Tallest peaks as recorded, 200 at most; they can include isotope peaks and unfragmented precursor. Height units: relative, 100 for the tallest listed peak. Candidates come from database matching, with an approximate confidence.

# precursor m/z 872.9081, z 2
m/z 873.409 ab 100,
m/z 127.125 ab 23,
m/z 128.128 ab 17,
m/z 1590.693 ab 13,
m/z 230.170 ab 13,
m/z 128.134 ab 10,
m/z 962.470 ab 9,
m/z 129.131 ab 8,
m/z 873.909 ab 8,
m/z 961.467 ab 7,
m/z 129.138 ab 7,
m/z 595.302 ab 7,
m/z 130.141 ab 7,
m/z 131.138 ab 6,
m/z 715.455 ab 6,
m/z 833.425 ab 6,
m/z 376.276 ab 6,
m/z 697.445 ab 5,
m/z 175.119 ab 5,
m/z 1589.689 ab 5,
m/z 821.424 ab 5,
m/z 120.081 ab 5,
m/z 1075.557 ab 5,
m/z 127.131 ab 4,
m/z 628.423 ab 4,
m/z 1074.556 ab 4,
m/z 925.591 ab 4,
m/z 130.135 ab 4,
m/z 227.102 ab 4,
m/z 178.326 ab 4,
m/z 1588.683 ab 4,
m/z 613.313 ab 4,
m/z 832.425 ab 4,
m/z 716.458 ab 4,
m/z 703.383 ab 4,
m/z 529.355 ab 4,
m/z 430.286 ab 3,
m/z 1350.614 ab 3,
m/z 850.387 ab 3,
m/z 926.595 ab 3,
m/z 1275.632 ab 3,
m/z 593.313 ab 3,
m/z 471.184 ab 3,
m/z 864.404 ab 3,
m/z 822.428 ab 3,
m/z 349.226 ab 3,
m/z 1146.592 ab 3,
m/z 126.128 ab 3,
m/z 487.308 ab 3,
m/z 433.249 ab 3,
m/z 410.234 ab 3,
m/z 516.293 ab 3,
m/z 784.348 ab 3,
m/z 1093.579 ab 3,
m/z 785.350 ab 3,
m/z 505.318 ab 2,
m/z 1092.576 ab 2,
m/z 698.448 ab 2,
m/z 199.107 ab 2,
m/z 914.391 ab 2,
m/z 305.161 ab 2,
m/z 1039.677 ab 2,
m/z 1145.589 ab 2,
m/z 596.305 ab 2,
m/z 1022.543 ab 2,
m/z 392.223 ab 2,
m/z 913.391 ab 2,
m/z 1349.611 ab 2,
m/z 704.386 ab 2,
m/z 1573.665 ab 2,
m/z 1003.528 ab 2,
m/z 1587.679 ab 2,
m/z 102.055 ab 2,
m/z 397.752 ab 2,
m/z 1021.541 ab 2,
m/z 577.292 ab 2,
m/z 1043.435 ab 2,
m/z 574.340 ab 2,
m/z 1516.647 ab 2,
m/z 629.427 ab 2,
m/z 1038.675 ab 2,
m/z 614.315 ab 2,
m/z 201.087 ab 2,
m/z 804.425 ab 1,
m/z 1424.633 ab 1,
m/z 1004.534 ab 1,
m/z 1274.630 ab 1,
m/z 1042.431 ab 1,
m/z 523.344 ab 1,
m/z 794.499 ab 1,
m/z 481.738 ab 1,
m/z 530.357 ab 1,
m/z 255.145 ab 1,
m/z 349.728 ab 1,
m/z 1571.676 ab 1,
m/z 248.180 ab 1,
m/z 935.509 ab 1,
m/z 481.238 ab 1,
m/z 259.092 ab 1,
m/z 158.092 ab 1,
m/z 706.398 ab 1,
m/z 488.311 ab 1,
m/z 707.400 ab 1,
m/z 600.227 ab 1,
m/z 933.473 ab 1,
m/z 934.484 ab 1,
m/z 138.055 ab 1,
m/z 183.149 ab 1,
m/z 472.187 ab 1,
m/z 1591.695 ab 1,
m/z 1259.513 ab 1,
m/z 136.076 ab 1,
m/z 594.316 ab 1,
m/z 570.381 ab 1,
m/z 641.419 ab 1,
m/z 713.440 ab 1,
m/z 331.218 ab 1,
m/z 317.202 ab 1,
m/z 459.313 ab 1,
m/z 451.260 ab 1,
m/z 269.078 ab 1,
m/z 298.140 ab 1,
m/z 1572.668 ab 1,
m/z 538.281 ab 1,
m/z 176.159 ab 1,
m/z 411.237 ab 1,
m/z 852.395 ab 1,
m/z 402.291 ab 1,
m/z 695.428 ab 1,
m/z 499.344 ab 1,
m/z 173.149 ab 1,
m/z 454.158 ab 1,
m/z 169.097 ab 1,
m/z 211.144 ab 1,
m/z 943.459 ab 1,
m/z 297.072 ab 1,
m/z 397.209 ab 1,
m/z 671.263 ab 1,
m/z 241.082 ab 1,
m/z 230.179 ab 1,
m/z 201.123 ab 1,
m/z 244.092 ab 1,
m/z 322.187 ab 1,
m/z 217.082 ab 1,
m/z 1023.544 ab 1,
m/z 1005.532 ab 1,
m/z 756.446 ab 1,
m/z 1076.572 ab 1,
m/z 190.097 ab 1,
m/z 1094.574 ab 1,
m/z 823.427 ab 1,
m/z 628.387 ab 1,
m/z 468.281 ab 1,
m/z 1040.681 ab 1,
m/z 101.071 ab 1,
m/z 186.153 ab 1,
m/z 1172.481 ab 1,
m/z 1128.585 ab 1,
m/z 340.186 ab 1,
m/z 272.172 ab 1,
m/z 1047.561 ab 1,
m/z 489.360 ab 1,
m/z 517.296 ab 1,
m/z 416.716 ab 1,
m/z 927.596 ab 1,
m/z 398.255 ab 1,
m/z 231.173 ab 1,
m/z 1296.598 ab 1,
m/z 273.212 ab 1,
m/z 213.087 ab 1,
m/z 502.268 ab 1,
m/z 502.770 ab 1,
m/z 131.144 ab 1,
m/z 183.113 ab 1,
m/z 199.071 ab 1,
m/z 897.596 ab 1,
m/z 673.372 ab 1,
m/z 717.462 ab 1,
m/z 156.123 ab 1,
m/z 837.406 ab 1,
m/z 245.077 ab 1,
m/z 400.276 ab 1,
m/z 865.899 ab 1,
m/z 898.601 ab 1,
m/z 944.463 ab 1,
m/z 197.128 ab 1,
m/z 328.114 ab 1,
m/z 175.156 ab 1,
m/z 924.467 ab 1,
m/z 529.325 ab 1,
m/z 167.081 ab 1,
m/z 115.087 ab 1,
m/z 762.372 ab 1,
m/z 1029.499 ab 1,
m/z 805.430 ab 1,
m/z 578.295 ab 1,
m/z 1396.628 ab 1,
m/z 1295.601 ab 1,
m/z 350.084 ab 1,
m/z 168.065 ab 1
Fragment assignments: 175.119 [y1], 322.187 [y2], 471.184 [y3], 600.227 [y4], 671.263 [y5], 784.348 [y6], 913.391 [y7], 1042.431 [y8], 487.308 [b2], 574.340 [b3], 703.383 [b4], 832.425 [b5], 961.467 [b6], 481.238 [b6++], 1074.556 [b7], 1145.589 [b8], 1274.630 [b9], 158.092 [y1-NH3], 305.161 [y2-NH3], 454.158 [y3-NH3], 943.459 [b6-H2O], 459.313 [a2], 804.425 [a5], 933.473 [a6], 350.084 [internal AEC(mmts)], 102.055 [Imm-E], 120.081 [Imm-F], 230.170 [whole tag], 126.128 [tag reporter], 127.125 [tag reporter], 127.131 [tag reporter], 128.128 [tag reporter], 128.134 [tag reporter], 129.131 [tag reporter], 129.138 [tag reporter], 130.135 [tag reporter], 130.141 [tag reporter], 131.138 [tag reporter], 131.144 [tag reporter], 231.173 [whole tag iso1], 472.187 [y3 iso1], 481.738 [b6++ iso1], 488.311 [b2 iso1], 704.386 [b4 iso1], 785.350 [y6 iso1], 805.430 [a5 iso1], 914.391 [y7 iso1], 934.484 [a6 iso1], 944.463 [b6-H2O iso1], 962.470 [b6 iso1], 1043.435 [y8 iso1], 1075.557 [b7 iso1], 1146.592 [b8 iso1]
Likeliest peptide: (tmt)-GK(lac)SEEELAEC(mmts)FR [likely]

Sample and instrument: Source species: Mus musculus. Experimental condition: strain: C57BL/6J; material: quadriceps muscle; extract: TiO2 phosphopeptide enrichment (acetyl-lysine flow-through); sex: male; mixed groups: young, aged, aged + Corylin, pooled reference. The proteins had been digested by trypsin. Instrument of acquisition: Orbitrap Fusion Lumos.